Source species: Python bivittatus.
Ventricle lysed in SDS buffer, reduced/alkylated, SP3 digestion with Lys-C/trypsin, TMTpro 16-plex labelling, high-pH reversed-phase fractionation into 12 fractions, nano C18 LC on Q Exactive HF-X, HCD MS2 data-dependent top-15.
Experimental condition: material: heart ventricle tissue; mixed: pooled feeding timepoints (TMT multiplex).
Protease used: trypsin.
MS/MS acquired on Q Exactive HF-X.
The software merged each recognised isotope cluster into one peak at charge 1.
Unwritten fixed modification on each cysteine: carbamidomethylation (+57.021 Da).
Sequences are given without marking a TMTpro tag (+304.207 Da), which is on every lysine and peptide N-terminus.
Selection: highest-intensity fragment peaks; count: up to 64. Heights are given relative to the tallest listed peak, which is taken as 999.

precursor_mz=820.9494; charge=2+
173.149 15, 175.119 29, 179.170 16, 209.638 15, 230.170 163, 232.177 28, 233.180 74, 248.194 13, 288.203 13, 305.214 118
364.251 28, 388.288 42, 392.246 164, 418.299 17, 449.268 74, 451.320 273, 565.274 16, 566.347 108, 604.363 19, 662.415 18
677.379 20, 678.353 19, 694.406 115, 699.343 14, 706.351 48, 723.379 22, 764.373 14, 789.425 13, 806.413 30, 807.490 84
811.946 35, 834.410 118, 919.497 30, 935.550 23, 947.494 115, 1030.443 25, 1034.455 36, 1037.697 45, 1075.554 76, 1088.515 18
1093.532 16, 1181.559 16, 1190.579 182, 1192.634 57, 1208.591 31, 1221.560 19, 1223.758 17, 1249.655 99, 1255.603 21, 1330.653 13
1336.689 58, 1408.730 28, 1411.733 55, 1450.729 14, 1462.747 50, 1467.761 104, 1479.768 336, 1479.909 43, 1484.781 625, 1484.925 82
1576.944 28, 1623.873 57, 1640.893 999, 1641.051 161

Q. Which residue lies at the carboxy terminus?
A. Lysine, i.e. K.

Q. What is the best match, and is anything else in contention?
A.
* SGPCQLQDK | 99%

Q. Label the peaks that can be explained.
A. 451.320 = y1, 566.347 = y2, 694.406 = y3, 807.490 = y4, 935.550 = y5, 1192.634 = y7, 1249.655 = y8, 392.246 = b1, 449.268 = b2, 706.351 = b4, 834.410 = b5, 947.494 = b6, 1075.554 = b7, 1190.579 = b8, 677.379 = y3-NH3, 364.251 = a1, 678.353 = a4, 806.413 = a5, 919.497 = a6, 811.946 = p-H2O^2, 1640.893 = p, 305.214 = cleaved tag

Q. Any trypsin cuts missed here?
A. Zero missed sites.

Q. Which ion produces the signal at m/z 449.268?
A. At m/z 449.268 the ion is b2, which denotes the first 2 residues (SG), charge 1+.

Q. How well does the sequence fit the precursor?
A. Calc. m/z 820.9497, error -0.4 ppm.

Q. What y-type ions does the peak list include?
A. y1, y2, y3, y4, y5, y7 and y8.